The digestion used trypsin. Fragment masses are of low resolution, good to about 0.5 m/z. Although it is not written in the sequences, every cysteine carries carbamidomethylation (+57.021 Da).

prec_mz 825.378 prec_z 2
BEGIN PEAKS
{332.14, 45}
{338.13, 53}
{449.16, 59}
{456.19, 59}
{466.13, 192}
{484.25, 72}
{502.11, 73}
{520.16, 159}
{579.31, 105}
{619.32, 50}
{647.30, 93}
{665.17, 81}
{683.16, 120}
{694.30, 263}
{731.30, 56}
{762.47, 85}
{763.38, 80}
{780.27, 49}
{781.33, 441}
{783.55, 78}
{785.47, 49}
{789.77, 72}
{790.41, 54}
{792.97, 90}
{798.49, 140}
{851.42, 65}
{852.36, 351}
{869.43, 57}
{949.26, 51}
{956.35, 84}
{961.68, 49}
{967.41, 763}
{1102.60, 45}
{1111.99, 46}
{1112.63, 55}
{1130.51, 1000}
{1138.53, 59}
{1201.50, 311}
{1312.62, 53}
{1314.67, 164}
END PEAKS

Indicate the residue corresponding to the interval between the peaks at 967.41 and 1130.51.
The peaks are 163.10 apart, matching tyrosine (Y) with residue mass 163.06.

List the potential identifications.
STM(ox)LAYDASS(fo)IQYR
P(correct): 90%

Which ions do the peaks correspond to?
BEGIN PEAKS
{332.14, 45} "?"
{338.13, 53} "y2"
{449.16, 59} "?"
{456.19, 59} "?"
{466.13, 192} "y3"
{484.25, 72} "y8^2"
{502.11, 73} "b5-H2O"
{520.16, 159} "b5"
{579.31, 105} "y4"
{619.32, 50} "?"
{647.30, 93} "?"
{665.17, 81} "b6-H2O"
{683.16, 120} "b6"
{694.30, 263} "y5"
{731.30, 56} "y12^2"
{762.47, 85} "?"
{763.38, 80} "?"
{780.27, 49} "b7-H2O"
{781.33, 441} "y6"
{783.55, 78} "?"
{785.47, 49} "?"
{789.77, 72} "?"
{790.41, 54} "?"
{792.97, 90} "?"
{798.49, 140} "?"
{851.42, 65} "b8-H2O"
{852.36, 351} "y7"
{869.43, 57} "b8"
{949.26, 51} "?"
{956.35, 84} "b9"
{961.68, 49} "?"
{967.41, 763} "y8"
{1102.60, 45} "?"
{1111.99, 46} "?"
{1112.63, 55} "?"
{1130.51, 1000} "y9"
{1138.53, 59} "?"
{1201.50, 311} "y10"
{1312.62, 53} "b12"
{1314.67, 164} "y11"
END PEAKS

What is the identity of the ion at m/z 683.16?
Identity of m/z 683.16: b6 - the first 6 residues (STMLAY), charge 1+.